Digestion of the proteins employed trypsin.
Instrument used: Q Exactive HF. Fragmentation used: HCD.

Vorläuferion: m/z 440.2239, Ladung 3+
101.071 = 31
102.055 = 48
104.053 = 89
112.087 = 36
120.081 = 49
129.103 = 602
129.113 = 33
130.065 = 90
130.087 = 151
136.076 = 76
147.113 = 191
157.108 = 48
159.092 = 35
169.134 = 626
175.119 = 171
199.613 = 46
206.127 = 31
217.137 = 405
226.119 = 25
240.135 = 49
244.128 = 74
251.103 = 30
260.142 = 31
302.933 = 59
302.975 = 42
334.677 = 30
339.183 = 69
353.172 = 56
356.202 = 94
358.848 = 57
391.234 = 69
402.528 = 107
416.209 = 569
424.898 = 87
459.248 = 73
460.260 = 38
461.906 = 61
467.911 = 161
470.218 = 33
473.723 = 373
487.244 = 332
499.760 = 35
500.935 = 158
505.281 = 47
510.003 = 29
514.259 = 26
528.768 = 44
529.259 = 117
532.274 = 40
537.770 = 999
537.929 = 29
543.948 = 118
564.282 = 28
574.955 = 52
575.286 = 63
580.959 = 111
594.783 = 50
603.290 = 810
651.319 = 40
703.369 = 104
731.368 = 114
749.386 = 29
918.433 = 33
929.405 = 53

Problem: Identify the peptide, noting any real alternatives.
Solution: LMKDYYSSRR, 99%

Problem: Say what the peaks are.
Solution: y_8^2+ (537.770), y_9^2+ (603.290), y_6^2+ (416.209), a_2 (217.137), y_7^2+ (473.723), y_1 (175.119), y_8-NH3^2+ (529.259), y_9^3+ (402.528), b_3-NH3 (356.202), M immonium (104.053), Y immonium (136.076), int KD (244.128), y_8^3+ (358.848), y_7-NH3 (929.405), y_9-NH3^2+ (594.783), y_1-H2O (157.108), y_4 (505.281), y_8-H2O^2+ (528.768), b_5 (651.319), R-NH3 immonium (112.087), R immonium (129.113), int MK (260.142), y_5^2+ (334.677), int YS (251.103)